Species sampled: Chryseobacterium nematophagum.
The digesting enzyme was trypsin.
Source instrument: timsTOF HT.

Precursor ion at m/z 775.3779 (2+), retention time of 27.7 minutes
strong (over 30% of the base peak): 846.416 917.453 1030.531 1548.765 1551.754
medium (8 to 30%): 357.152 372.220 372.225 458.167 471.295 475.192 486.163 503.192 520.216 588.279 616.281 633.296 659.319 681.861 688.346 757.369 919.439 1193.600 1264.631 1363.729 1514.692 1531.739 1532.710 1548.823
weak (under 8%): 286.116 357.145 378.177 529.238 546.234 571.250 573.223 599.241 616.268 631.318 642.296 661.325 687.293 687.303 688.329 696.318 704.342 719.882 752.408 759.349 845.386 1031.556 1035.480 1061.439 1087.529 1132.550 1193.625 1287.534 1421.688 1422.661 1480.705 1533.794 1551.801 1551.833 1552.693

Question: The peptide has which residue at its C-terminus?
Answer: K, that is, lysine.

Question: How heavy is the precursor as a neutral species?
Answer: That works out to 1548.741 Da: (m/z − 1.00728) × 2.

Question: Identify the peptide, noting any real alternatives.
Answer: NGNAYIAASGC[+57.0215]VPQK
Posterior probability: 99%

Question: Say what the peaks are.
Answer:
* 286.116 = b3
* 357.152 = b4
* 372.225 = y3
* 471.295 = y4
* 503.192 = b5-NH3
* 520.216 = b5
* 616.268 = b6-NH3
* 631.318 = y5
* 633.296 = b6
* 688.346 = y6
* 704.342 = b7
* 757.369 = b8-H2O
* 845.386 = b9-NH3
* 846.416 = y8
* 917.453 = y9
* 1030.531 = y10
* 1193.600 = y11
* 1264.631 = y12

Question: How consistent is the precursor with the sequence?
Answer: m/z (calc) = 775.3750; error = +3.7 ppm.